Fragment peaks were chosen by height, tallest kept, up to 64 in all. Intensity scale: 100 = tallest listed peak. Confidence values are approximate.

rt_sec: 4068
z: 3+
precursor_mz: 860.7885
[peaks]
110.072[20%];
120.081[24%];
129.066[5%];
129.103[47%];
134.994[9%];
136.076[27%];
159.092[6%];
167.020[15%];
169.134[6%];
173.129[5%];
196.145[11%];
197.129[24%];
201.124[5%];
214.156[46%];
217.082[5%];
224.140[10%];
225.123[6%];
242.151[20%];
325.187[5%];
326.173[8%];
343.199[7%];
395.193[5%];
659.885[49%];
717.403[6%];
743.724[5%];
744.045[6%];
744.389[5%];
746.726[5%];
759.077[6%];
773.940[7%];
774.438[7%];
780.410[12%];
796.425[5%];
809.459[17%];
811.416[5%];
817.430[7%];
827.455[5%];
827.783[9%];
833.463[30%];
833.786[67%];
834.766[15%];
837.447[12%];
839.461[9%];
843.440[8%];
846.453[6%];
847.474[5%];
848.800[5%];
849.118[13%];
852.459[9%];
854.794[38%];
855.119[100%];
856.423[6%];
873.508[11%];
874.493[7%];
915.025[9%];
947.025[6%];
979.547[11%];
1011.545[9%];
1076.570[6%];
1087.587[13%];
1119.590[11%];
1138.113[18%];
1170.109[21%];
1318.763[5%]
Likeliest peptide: QLTSEEM[Oxidation]KAIDGLNRNVRYLTL
Match confidence: 0.90
Modifications: oxidation on M7 | Elemental formula: C110H186N32O37S | Intensity explained: 54% | Backbone bonds with an ion: 9 of 21 | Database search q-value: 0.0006 | Measured neutral mass: 2579.344 Da | Order not fixed by the main ion series: Q1-L2, S4-E5, G12-L22
Annotation: 136.08 -> immonium Y; 214.16 -> a(2); 217.08 -> int(SE); 224.14 -> b(2)-H2O; 225.12 -> b(2)-NH3; 242.15 -> b(2); 325.19 -> b(3)-H2O; 326.17 -> b(3)-NH3; 343.20 -> b(3); 659.89 -> y(11) 2+; 717.40 -> y(12) 2+; 746.73 -> y(19) 3+; 773.94 -> y(13) 2+; 774.44 -> y(13) 2+ M+1; 780.41 -> y(20) 3+; 809.46 -> y(14) 2+; 839.46 -> parent-CH4SO 3+; 854.79 -> parent-H2O 3+; 855.12 -> parent-NH3 3+; 873.51 -> y(15) 2+; 915.03 -> y(16)-CH4SO 2+; 947.03 -> y(16) 2+; 979.55 -> y(17)-CH4SO 2+; 1011.55 -> y(17) 2+; 1087.59 -> y(19)-CH4SO 2+; 1119.59 -> y(19) 2+; 1138.11 -> y(20)-CH4SO 2+; 1170.11 -> y(20) 2+; 1318.76 -> y(11)

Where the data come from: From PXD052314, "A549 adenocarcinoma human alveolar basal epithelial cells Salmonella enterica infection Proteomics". Organisms in this study: Escherichia coli and Homo sapiens. Conditions of this sample: strain: A549; material: cells. The workflow contained no protease digestion step. The measurements used Orbitrap Exploris 480 as the mass spectrometer and HCD for fragmentation.